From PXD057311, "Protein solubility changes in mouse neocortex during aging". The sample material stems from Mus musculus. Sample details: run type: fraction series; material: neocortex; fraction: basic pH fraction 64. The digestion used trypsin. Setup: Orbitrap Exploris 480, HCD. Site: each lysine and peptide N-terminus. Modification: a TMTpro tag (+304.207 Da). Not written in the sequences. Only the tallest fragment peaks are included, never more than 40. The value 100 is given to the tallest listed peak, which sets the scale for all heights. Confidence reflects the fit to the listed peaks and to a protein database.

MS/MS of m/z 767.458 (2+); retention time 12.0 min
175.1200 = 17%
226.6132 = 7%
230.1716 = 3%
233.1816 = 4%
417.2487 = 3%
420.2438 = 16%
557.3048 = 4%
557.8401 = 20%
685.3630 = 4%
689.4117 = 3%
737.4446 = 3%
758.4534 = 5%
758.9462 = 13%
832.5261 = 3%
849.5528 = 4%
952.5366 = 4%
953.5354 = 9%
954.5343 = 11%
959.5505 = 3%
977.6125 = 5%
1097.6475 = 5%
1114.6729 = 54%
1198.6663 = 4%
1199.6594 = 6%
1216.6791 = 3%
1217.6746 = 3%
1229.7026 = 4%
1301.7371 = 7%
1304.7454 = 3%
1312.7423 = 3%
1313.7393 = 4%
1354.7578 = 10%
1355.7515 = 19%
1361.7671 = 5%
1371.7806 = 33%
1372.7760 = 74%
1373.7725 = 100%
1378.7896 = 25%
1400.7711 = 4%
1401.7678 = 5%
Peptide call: DHQKLER
Assignment confidence: very strong, 99%
Mods: only the fixed ones
Calculated monoisotopic mass: 1532.8920 Da
Observed mass: 1532.901 Da
Order taken from the database: L5-E6
Marked peaks: y1 175.1200, y3 417.2487, b1 420.2438, b2 557.3048, y6^2 557.8401, b3 685.3630, precursor-H2O^2 758.4534, precursor-NH3^2 758.9462, y4-NH3 832.5261, y4 849.5528, y5 977.6125, y6-NH3 1097.6475, y6 1114.6729